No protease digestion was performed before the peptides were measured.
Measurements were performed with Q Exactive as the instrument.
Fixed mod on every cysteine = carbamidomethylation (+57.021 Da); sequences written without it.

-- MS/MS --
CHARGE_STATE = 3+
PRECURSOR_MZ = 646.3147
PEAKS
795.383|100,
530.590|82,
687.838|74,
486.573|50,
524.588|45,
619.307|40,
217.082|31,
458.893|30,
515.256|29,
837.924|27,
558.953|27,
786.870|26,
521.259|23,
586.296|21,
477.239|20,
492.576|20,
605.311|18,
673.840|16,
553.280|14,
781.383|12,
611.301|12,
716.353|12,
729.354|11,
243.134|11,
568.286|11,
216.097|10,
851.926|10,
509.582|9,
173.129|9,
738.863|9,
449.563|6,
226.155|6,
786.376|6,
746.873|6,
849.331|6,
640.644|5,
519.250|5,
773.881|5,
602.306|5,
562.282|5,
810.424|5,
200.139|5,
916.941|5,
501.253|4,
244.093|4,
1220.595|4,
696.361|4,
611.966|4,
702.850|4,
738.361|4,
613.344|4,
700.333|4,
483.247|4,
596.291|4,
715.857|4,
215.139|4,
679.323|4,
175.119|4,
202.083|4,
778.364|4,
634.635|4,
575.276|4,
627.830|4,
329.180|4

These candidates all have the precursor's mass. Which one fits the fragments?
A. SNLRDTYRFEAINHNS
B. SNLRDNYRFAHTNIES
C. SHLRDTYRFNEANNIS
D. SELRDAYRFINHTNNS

B = SNLRDNYRFAHTNIES. How many b and y ions does each candidate match? 2 for A, 8 for B, 1 for C and 1 for D.

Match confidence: 99%
Assignments: b2 at 202.083 | b5 at 586.296 | b6 at 700.333 | b10^2 at 619.307 | b11^2 at 687.838 | b12^2 at 738.361 | b13^2 at 795.383 | b14^2 at 851.926 | y2-H2O at 217.082 | y15-NH3^2 at 916.941 | b5-H2O at 568.286 | b8-H2O^2 at 501.253 | b9-NH3^2 at 575.276 | b11-NH3^2 at 679.323 | b12-H2O^2 at 729.354 | b13-H2O^2 at 786.376 | b13-NH3^2 at 786.870 | p-NH3^3 at 640.644 | int TNI at 329.180